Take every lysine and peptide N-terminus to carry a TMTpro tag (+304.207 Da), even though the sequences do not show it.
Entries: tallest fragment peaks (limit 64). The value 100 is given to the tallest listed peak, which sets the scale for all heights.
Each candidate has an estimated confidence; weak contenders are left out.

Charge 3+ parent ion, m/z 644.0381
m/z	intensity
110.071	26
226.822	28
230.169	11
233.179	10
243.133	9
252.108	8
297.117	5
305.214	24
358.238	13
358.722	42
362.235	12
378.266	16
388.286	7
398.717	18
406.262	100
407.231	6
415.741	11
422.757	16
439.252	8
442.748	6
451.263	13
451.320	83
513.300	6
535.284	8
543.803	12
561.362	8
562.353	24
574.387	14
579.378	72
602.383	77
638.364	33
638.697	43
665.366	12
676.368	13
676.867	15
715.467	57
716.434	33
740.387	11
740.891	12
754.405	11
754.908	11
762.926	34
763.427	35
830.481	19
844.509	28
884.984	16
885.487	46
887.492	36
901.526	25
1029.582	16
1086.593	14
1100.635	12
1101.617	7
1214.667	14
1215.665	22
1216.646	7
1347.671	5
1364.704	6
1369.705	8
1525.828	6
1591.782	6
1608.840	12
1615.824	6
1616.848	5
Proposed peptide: TPVLEGQANHQK
P(correct): 0.99
Modifications: only the fixed ones
Molecular formula: C72[13C]14H142N20[15N]4O25
Calculated mass: 1929.0929 Da
Explained intensity: 73%
Bonds covered: 10 of 11
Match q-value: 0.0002
Source protein: Oligopeptide ABC transporter, ATP-binding protein (appF, Q6ML32)
Location: 306-317
Protein's organism: Bdellovibrio bacteriovorus
Neutral mass: 1929.092 Da
Order taken from the database: P2-V3
Peak identities: 451.32: y(1) +K, 579.38: y(2) +Q, 716.43: y(3) +H, 358.72: y(3)(2+), 830.48: y(4) +N, 415.74: y(4)(2+), 451.26: y(5)(2+) +A, 1086.59: y(7) +GQ, 543.80: y(7)(2+), 762.93: y(11)(2+), 406.26: b(1) +T, 602.38: b(3) +PV, 715.47: b(4) +L, 844.51: b(5) +E, 901.53: b(6) +G, 1029.58: b(7) +Q, 1100.64: b(8) +A, 1214.67: b(9) +N, 676.37: b(10)(2+) +H, 562.35: y(2)-17, 407.23: y(4)-17(2+), 442.75: y(5)-17(2+), 535.28: y(7)-17(2+), 754.41: y(11)-17(2+), 378.27: a(1), 574.39: a(3), 638.36: parent-17(3+), 243.13: int LE, 252.11: int NH, 439.25: int PVLE, 110.07: immonium H, 305.21: cleaved tag, 638.70: parent-17(3+) M+1, 676.87: b(10)(2+) M+1, 754.91: y(11)-17(2+) M+1, 763.43: y(11)(2+) M+1

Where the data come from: The sample originates from Bdellovibrio bacteriovorus HD100. Experimental condition: strain: HD100 and K-12 MG1655; material: cell pellet; genotype: wild type; medium: Ca/HEPES buffer. Proteolysis: trypsin. Instrument = Orbitrap Fusion Lumos.